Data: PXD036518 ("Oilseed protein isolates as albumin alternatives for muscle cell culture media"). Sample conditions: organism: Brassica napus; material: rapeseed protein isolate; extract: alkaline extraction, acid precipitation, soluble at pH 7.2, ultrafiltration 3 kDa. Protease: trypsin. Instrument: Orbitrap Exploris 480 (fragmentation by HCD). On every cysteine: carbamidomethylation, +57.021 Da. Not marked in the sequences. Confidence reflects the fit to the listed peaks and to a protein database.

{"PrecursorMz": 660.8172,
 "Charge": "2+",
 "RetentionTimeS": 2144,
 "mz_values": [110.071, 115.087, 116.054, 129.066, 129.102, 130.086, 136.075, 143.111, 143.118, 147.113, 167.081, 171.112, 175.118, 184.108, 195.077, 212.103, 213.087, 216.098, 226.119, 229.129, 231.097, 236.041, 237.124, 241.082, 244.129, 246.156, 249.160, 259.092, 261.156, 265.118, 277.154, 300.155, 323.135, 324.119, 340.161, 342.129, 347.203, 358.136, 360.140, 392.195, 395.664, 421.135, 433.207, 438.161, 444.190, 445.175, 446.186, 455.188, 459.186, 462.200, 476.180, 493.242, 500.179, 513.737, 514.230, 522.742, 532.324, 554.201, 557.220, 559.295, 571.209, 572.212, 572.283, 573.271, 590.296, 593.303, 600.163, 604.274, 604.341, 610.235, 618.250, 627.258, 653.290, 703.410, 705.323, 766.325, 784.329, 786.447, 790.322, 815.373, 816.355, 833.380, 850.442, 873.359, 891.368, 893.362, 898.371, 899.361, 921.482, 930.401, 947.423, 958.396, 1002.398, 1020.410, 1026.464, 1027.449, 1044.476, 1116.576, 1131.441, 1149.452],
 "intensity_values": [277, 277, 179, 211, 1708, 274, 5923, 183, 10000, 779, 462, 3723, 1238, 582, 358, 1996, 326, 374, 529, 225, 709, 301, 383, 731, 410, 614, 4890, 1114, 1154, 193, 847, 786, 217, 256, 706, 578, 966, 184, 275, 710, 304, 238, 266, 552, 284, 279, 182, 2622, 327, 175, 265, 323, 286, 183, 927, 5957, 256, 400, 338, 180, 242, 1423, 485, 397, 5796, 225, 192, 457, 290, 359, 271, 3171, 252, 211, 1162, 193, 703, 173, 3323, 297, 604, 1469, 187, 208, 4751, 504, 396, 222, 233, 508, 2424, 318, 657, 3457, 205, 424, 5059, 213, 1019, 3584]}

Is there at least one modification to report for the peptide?
Negative.

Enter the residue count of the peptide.
Number of residues: 11.

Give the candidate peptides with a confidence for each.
{"LYPNQDPTMNK": 0.99}

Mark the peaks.
m/z 129.102: y1-H2O+
m/z 130.086: y1-NH3+
m/z 136.075: imm(Y)
m/z 147.113: y1+
m/z 244.129: y2-NH3+
m/z 249.160: a2+
m/z 261.156: y2+
m/z 277.154: b2+
m/z 340.161: int(PNQ)
m/z 358.136: int(NQD)
m/z 392.195: y3+
m/z 444.190: int(PTMN)
m/z 445.175: int(DPTM)
m/z 455.188: int(PNQD)
m/z 493.242: y4+
m/z 513.737: y9-H2O++
m/z 514.230: y9-NH3++
m/z 522.742: y9++
m/z 572.283: y5-H2O+
m/z 573.271: y5-NH3+
m/z 590.296: y5+
m/z 604.274: y10++
m/z 653.290: int(PNQDPT)
m/z 705.323: y6+
m/z 815.373: y7-H2O+
m/z 816.355: y7-NH3+
m/z 833.380: y7+
m/z 930.401: y8-NH3+
m/z 947.423: y8+
m/z 1026.464: y9-H2O+
m/z 1027.449: y9-NH3+
m/z 1044.476: y9+
Probably mixed in: TNANAM[+15.9949]VSTLAGR, charge 2, m/z 661.33; its peaks: y1+ 175.118, b2+ 216.098, y6+ 604.341, y7+ 703.410, y8+ 850.442, y9+ 921.482